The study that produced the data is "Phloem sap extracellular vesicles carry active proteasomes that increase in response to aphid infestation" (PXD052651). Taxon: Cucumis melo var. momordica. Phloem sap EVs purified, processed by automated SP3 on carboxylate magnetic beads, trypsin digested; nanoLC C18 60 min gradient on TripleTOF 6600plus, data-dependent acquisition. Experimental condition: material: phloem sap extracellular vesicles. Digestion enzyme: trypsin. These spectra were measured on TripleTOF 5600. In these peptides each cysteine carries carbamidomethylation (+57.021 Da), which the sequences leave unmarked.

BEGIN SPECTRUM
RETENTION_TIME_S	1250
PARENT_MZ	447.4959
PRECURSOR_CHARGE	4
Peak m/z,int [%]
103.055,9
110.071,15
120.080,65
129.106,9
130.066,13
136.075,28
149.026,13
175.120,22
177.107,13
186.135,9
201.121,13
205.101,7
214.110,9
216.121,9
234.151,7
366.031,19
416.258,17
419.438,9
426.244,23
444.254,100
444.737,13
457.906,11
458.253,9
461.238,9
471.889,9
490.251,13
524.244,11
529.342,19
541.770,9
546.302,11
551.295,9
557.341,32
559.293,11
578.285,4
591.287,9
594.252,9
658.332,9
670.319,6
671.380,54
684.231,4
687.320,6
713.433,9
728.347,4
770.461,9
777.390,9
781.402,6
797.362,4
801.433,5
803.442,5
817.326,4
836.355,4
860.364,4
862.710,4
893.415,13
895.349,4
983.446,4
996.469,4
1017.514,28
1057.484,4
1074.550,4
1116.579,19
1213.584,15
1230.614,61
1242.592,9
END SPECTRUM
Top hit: RLSSINVENVETNRR
Est. probability: 99%
Calculated mass: 1785.9446 Da
Share of listed intensity explained: 44%
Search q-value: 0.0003
Ions assigned: 444.254: b4, 1230.614: y10, 671.380: b6, 557.341: b5, 1017.514: y8, 426.244: b4-H2O, 175.120: y1, 1116.579: y9, 1213.584: y10-NH3, 444.737: y7 2+, 546.302: y4, 770.461: b7, 658.332: y5-NH3